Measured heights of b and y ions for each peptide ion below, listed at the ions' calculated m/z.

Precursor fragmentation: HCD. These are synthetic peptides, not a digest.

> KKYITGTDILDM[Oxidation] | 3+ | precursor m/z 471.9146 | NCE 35
129.102 287 (b2²⁺);
166.053 1000 (y1);
257.197 81 (b2);
267.176 7 (b4²⁺);
281.080 669 (y2);
317.700 10 (b5²⁺);
346.211 9 (b6²⁺);
394.164 53 (y3);
396.734 12 (b7²⁺);
420.261 64 (b3);
454.248 577 (b8²⁺);
510.790 165 (b9²⁺);
533.345 126 (b4);
567.332 27 (b10²⁺);
624.845 58 (b11²⁺);
634.392 68 (b5);
691.414 33 (b6);
792.461 27 (b7);
907.488 290 (b8);
1020.572 150 (b9)

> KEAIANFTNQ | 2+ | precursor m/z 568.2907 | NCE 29
147.076 1000 (y1);
258.145 156 (b2);
261.119 797 (y2);
314.177 31 (b6²⁺);
329.182 153 (b3);
362.167 246 (y3);
387.711 74 (b7²⁺);
438.235 134 (b8²⁺);
442.266 537 (b4);
495.256 70 (b9²⁺);
509.235 130 (y4);
513.303 298 (b5);
623.278 40 (y5);
627.346 447 (b6);
694.315 64 (y6);
774.414 516 (b7);
807.400 26 (y7);
875.462 516 (b8);
989.505 327 (b9)

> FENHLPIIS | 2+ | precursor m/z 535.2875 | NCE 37
106.050 162 (y1);
110.071 156 (immonium H);
219.134 224 (y2);
264.614 4 (b4²⁺);
277.118 35 (b2);
321.156 51 (b5²⁺);
369.682 103 (b6²⁺);
391.161 26 (b3);
426.224 5 (b7²⁺);
429.271 11 (y4);
528.220 454 (b4);
641.304 1000 (b5);
738.357 290 (b6);
793.457 4 (y7);
851.441 304 (b7);
964.525 4 (b8)

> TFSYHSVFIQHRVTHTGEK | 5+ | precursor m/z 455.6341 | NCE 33
147.113 919 (y1);
217.616 111 (y4²⁺);
249.123 148 (b2);
276.155 133 (y2);
333.177 520 (y3);
434.225 775 (y4);
484.928 288 (y12³⁺);
532.783 766 (y9²⁺);
571.283 291 (y5);
592.648 827 (y15³⁺);
596.813 736 (y10²⁺);
614.313 187 (b15³⁺);
653.355 474 (y11²⁺);
672.331 179 (y6);
726.889 1000 (y12²⁺);
776.423 212 (y13²⁺);
819.939 445 (y14²⁺)

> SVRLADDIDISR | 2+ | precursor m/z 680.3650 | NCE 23
175.119 153 (y1);
187.108 31 (b2);
262.151 34 (y2);
343.209 108 (b3);
375.235 1000 (y3);
490.262 30 (y4);
493.251 22 (b9²⁺);
527.330 29 (b5);
549.793 12 (b10²⁺);
587.315 37 (y10²⁺);
593.309 22 (b11²⁺);
603.346 579 (y5);
642.357 621 (b6);
718.373 542 (y6);
757.384 458 (b7);
833.400 21 (y7);
870.468 14 (b8);
904.437 39 (y8);
985.495 424 (b9);
1017.521 54 (y9);
1098.579 35 (b10)

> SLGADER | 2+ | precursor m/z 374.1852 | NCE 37
175.119 339 (y1);
201.123 117 (b2);
258.145 11 (b3);
304.162 1000 (y2);
329.182 53 (b4);
419.188 47 (y3);
490.226 20 (y4);
547.247 497 (y5);
660.331 9 (y6)

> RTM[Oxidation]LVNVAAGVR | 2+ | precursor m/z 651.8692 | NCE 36
175.119 1000 (y1);
331.209 40 (y3);
402.246 86 (y4);
405.191 24 (b3);
415.731 137 (b7²⁺);
451.250 33 (b8²⁺);
473.283 113 (y5);
572.352 117 (y6);
617.344 41 (b5);
686.394 271 (y7);
731.387 148 (b6);
785.463 235 (y8);
830.455 110 (b7);
898.547 270 (y9);
901.492 95 (b8);
972.530 45 (b9);
1029.551 139 (b10);
1128.619 83 (b11)

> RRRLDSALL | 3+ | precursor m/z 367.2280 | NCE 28
132.102 337 (y1);
157.108 6 (b2²⁺);
235.159 25 (b3²⁺);
245.186 47 (y2);
291.701 17 (b4²⁺);
349.214 230 (b5²⁺);
392.730 122 (b6²⁺);
428.249 1000 (b7²⁺);
484.791 476 (b8²⁺);
855.491 7 (b7)